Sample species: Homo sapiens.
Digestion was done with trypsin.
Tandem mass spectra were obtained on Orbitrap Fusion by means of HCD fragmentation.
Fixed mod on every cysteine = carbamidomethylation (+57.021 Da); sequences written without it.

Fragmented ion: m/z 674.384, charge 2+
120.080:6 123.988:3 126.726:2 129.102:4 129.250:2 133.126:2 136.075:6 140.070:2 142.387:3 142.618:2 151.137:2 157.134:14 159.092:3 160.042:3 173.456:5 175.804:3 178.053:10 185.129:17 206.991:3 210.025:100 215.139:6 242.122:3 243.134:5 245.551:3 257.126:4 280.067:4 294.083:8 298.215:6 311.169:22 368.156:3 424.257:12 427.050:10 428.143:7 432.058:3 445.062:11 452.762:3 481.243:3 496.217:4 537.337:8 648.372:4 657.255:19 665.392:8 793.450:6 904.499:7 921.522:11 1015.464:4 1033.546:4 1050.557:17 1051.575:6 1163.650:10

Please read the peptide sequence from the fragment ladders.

Precursor (2+) at m/z 674.384: neutral mass 1346.753 Da.

From the C-terminus, the y series, with water plus one proton (19.018) as its origin:
y1 151.137: +132.119 = K(+4.03)
y2 311.169: +160.032 = C(+57.02)
y3 424.257: +113.088 = L/I
y4 537.337: +113.080 = L/I
y5 665.392: +128.055 = Q
y6 793.450: +128.058 = Q
y7 921.522: +128.072 = Q
y8 1050.557: +129.035 = E
y9 1163.650: +113.093 = L/I
Taking the last y ion from MH+ leaves 184.11 = perhaps A + L/I (order unknown)

b ladder (N-terminus first), start = proton (1.007):
b2 185.129: +184.122 = perhaps A + L/I (order unknown)
b3 298.215: +113.086 = L/I

Reading, N- to C-terminus: (184.122 Da)LEQQQLLCK[+4.0251] (unresolved stretches are given as masses). Each L may be isoleucine.

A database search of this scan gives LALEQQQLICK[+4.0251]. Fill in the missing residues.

LA accounts for the 184.122 gap (calc. 184.121).
The peptide's calculated mass is 1346.753 Da.

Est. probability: 0.99
Annotated peaks:
133.126: y1-H2O
151.137: y1
157.134: a2
185.129: b2
298.215: b3
311.169: y2
424.257: y3
537.337: y4
648.372: y5-NH3
665.392: y5
793.450: y6
904.499: y7-NH3
921.522: y7
1033.546: y8-NH3
1050.557: y8
1163.650: y9